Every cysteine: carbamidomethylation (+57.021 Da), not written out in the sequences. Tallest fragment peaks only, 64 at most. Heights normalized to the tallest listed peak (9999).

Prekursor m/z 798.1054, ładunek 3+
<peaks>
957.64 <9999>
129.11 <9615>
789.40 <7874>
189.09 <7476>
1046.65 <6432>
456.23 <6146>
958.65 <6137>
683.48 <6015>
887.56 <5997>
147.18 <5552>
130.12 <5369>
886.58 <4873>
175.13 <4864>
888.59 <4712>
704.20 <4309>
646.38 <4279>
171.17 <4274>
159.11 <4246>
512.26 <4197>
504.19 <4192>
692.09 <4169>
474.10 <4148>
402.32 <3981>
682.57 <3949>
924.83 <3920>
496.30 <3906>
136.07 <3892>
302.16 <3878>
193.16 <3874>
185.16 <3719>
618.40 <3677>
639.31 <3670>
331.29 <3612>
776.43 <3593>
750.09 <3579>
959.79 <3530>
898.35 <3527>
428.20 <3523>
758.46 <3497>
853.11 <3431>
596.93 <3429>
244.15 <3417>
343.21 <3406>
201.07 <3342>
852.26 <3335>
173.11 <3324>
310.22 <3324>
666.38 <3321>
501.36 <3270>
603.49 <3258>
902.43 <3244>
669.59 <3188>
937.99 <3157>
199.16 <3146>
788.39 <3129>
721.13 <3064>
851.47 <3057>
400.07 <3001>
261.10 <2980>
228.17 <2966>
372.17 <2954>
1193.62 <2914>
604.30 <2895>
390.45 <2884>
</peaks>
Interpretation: MGLGDAALIKDNHVAAAGSVVAALK [very high]
Formula: C104H178N30O32S
Explained intensity: 29%
Protein match: Nicotinate-nucleotide pyrophosphorylase [carboxylating] (nadC, A0QX77)
Observed mass: 2391.294 Da
Peak identities:
  147.18 y1+
  331.29 y3+
  402.32 y4+
  501.36 y5+
  886.58 y10+
  957.64 y11+
  1193.62 y13+
  776.43 y16++
  924.83 y19++
  189.09 b2+
  302.16 b3+
  789.40 b16++
  129.11 y1-H2O+
  958.65 y11+ M+1

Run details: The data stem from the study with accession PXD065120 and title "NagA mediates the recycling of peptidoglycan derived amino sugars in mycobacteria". In terms of species, the sample is from Mycolicibacterium smegmatis. Sample details: material: whole cells; medium: Middlebrook 7H9; time: mid-exponential phase (OD600 0.8); genotype: wild type. The digesting enzyme was trypsin. Spectrometer: Orbitrap Fusion. Fragments were measured at unit resolution, so match them within 0.5 m/z.